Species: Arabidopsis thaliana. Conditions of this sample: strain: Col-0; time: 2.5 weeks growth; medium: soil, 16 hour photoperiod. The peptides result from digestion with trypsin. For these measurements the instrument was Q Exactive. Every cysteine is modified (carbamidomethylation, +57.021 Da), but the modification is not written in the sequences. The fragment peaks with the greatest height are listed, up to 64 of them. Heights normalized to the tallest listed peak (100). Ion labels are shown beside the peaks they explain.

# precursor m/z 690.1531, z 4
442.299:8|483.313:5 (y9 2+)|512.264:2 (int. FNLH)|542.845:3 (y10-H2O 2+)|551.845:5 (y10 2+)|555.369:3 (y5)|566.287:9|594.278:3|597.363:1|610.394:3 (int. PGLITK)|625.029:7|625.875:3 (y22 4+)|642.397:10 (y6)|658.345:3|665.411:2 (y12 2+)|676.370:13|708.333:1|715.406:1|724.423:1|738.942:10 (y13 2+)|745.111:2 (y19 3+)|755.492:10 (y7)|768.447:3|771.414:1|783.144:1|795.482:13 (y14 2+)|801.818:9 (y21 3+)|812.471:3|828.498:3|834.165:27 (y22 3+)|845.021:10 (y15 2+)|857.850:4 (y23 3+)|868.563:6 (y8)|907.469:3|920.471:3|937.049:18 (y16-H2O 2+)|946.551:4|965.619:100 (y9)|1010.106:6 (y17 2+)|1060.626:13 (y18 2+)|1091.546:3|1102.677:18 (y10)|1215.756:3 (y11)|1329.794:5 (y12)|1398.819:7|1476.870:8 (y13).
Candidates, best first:
- ADAPGLITKW[Oxidation]VLFNLHPLLSIGLPR (65%)
Precursor neutral mass: 2756.583 Da